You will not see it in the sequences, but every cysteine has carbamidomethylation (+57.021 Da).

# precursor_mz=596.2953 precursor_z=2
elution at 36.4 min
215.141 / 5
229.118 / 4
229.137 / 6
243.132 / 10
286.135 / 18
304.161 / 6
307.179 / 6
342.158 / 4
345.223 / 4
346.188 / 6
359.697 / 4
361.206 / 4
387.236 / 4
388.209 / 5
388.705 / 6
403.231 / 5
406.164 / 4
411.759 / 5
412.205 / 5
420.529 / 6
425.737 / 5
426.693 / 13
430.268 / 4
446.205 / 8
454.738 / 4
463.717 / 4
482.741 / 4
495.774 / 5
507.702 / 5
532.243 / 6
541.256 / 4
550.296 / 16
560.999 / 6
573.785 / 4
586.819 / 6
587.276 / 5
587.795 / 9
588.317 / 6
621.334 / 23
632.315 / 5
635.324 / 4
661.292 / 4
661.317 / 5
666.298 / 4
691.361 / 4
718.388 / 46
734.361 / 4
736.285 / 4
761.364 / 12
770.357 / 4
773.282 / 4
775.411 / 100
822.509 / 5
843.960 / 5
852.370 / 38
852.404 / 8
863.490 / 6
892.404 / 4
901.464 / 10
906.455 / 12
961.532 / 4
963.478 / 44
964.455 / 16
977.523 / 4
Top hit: DIGMGPAFVER
Posterior probability: 0.99
Close rivals: none
Formula: C52H82N14O16S | Monoisotopic mass: 1190.5754 Da | Precursor mass error: +0.5 ppm | Bond coverage: 8 of 10 | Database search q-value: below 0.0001 | Taxon: Caulobacter vibrioides | Measured neutral mass: 1190.576 Da | Residues whose order the peaks leave open: D1-I2, E10-R11
Fragment matches: {"229.118": "b2", "286.135": "b3", "304.161": "y2", "359.697": "y6²⁺", "388.209": "y7²⁺", "403.231": "y3", "550.296": "y4", "621.334": "y5", "718.388": "y6", "775.411": "y7", "906.455": "y8", "963.478": "y9"}

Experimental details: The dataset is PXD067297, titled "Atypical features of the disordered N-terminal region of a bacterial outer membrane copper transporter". Sample origin: Caulobacter vibrioides NA1000. Proteolysis was carried out with trypsin. What were the spectra measured on? timsTOF Pro.